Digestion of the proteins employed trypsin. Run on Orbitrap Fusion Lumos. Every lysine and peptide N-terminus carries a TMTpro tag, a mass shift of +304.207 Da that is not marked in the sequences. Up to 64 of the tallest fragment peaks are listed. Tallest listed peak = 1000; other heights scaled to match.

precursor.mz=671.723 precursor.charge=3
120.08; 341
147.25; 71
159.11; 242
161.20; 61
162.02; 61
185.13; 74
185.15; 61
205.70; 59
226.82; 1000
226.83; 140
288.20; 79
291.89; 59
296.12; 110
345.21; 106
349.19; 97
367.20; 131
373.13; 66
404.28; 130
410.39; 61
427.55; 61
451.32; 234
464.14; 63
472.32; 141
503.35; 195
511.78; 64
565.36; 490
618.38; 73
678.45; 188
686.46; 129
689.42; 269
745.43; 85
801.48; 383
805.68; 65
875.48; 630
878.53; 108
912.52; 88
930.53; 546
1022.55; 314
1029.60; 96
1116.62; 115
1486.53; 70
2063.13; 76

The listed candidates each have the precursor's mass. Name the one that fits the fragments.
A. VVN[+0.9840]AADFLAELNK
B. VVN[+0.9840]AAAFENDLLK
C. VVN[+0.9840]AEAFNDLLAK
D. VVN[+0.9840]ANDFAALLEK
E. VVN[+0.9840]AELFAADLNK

A; VVN[+0.9840]AADFLAELNK. Matched fragment ions of the b and y series: 10 for A, 5 for B, 5 for C, 5 for D and 7 for E.

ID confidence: 99%
Ion assignments: 120.08 F immonium | 185.13 internal-LA | 373.13 internal-N[+0.9840]AAD | 404.28 b1 | 451.32 y1 | 503.35 b2 | 565.36 y2 | 618.38 b3 | 678.45 y3 | 689.42 b4 | 875.48 b6 | 878.53 y5 | 1022.55 b7